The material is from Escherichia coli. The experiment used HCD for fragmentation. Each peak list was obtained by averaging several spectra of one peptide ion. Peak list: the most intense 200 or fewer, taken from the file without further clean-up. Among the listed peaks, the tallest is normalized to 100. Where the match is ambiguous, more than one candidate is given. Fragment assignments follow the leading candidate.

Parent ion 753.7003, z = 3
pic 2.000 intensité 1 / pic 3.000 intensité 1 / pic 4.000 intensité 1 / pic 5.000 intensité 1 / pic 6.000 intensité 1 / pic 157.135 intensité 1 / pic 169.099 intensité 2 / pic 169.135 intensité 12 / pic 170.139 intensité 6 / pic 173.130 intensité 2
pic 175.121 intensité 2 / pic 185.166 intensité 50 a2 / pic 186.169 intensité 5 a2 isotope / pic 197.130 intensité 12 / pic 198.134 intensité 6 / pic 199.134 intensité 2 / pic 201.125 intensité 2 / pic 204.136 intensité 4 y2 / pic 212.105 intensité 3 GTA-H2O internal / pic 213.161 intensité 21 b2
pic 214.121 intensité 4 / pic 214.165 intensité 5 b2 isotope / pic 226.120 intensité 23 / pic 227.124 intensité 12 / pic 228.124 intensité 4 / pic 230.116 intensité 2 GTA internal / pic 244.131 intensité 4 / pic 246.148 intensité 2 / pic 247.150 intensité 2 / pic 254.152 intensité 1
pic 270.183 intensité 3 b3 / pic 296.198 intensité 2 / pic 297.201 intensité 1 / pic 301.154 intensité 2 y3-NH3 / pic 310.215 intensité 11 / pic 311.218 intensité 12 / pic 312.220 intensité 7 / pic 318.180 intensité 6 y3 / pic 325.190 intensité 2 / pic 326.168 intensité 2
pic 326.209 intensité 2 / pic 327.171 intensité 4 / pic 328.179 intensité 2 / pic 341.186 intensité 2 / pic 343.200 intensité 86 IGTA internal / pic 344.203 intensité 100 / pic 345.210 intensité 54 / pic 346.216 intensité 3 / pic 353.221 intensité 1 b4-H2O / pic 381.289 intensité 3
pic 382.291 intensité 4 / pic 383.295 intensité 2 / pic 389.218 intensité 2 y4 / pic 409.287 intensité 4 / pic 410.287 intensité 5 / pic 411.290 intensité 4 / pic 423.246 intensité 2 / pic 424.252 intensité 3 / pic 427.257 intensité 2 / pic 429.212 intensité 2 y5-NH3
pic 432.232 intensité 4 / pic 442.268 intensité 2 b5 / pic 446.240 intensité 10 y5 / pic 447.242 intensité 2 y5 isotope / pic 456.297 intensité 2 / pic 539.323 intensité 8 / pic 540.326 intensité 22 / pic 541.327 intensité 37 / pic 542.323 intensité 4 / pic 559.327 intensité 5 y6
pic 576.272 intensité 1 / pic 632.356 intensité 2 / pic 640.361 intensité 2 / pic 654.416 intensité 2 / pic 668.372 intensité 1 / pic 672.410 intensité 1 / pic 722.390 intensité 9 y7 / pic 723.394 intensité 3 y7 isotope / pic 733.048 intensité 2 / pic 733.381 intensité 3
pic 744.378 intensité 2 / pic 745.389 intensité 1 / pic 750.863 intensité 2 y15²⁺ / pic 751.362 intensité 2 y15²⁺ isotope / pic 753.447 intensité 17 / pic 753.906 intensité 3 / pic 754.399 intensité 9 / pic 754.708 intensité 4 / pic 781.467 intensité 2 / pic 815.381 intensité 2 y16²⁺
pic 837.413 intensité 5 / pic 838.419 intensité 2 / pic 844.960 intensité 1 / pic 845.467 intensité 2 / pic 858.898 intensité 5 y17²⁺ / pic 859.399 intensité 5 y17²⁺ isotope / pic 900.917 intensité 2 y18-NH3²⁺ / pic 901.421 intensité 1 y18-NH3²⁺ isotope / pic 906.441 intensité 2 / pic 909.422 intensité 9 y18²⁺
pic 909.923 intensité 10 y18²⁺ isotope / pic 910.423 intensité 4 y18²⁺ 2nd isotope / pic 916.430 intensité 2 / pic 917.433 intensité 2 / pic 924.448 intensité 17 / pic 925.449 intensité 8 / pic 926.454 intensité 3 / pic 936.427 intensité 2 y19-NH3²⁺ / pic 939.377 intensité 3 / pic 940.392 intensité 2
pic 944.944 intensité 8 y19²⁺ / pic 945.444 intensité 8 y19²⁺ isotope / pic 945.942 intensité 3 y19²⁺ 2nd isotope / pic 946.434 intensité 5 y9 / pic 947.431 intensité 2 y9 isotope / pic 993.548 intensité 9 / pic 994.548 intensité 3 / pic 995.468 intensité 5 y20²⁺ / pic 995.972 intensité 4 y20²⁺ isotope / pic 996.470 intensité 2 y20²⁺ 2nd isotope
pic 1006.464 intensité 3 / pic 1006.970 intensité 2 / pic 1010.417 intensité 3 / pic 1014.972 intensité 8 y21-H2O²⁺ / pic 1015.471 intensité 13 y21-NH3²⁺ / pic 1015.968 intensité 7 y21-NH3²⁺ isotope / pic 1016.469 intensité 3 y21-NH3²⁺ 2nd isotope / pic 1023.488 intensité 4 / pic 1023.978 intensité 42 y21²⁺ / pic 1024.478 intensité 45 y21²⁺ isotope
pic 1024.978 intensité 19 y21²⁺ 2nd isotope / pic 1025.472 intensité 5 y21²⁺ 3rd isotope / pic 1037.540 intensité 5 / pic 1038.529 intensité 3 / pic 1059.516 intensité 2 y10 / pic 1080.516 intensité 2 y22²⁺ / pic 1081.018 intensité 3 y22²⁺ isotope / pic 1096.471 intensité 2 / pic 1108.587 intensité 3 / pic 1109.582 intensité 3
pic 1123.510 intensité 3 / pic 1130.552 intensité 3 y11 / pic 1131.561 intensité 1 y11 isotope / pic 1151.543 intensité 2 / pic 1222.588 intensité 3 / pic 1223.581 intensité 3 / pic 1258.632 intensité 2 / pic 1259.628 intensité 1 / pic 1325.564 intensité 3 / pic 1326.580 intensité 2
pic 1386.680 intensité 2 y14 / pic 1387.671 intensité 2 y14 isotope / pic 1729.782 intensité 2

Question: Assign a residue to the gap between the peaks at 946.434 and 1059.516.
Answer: The difference is 113.082, which corresponds to leucine or isoleucine (L/I), residue mass 113.084.

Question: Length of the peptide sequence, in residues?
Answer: Peptide length = 23 residues.

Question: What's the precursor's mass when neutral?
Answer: Evaluating 3 × (m/z − 1.00728) gives 2258.079 Da.

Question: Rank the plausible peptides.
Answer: VIGTATSENGAQAISDYLGANGK with a sodium ion in place of a proton (+21.982 Da) (unlocalised)
Confidence: 99%
Alternative assignments: none close

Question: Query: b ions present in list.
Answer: b2, b3 and b5.

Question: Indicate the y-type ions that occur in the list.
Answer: y2, y3, y4, y5, y6, y7, y9, y10, y11, y14, y15, y16, y17, y18, y19, y20, y21 and y22.

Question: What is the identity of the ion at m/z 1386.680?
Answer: Ion y14 is the peak at m/z 1386.680: the last 14 residues (GAQAISDYLGANGK), charge 1+.

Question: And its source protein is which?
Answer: 3-oxoacyl-[acyl-carrier-protein] reductase FabG (fabG, P0AEK2), residues 32 to 54.